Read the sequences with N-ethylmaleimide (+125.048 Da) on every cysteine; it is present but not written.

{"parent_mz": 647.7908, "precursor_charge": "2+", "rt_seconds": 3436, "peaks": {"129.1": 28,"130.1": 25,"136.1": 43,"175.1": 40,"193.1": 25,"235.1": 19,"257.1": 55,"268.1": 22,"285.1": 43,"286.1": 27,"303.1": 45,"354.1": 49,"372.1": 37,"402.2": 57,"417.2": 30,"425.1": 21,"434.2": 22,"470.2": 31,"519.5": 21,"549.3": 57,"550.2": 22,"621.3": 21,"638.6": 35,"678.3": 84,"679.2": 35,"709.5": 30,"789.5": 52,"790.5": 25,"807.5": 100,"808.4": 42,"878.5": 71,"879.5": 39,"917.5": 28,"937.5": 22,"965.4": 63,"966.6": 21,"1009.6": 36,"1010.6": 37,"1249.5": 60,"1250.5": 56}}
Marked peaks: 175.1 y1; 285.1 y2-18; 303.1 y2; 402.2 y3; 417.2 b3; 470.2 b4-18; 549.3 y4; 550.2 y4 isotope; 638.6 prec-18^2; 678.3 y5; 679.2 y5 isotope; 807.5 y6; 808.4 y6 isotope; 878.5 y7; 879.5 y7 isotope; 965.4 y8; 966.6 y8 isotope
ID: CTSAEEFVQR (confident)
PTMs: only the fixed ones | Chemical formula: C54H83N15O20S | Theoretical neutral mass: 1293.5660 Da | Precursor mass error: +0.8 ppm | Matched intensity: 52% | Cleavages seen: 8 of 9 | Protein: Pre-mRNA-splicing factor ATP-dependent RNA helicase DHX16 (DHX16, O60231) | Protein's organism: Homo sapiens | Observed mass: 1293.567 Da | Residues whose order the peaks leave open: C1-T2

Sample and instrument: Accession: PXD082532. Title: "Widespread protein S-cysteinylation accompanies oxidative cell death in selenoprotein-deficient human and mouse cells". The study covers Homo sapiens and Mus musculus. Recorded for this sample: extract: in-gel tryptic digest. Digestion protease: trypsin. Mass spectrometer Orbitrap Fusion Lumos, fragmentation HCD. Expect fragment mass errors of up to 0.5 m/z.